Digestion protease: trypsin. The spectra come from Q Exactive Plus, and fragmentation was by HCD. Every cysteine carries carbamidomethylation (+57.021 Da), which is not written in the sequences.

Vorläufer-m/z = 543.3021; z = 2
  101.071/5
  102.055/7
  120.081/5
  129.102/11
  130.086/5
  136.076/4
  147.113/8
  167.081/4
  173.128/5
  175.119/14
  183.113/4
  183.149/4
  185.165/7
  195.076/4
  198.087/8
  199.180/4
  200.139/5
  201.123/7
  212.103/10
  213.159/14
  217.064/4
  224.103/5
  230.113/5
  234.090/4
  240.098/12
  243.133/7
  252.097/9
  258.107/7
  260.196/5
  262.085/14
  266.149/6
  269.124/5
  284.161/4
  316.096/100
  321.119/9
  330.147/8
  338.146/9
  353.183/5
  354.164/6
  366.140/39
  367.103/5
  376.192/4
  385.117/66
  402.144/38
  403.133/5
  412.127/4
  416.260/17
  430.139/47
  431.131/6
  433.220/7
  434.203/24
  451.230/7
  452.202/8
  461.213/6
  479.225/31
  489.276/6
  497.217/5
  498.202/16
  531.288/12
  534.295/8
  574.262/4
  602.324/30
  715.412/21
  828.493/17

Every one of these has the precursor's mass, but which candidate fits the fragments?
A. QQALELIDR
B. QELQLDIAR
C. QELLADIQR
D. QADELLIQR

C, peptide QELLADIQR.

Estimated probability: 0.99
Fragment annotation:
ion	m/z
a_1	101.071
imm E	102.055
y_1	175.119
a_2	230.113
b_2-18	240.098
b_2	258.107
y_4^2+	266.149
b_3-18	353.183
b_3-17	354.164
y_3	416.260
y_4	531.288
precursor-18^2+	534.295
y_5	602.324
y_6	715.412
y_7	828.493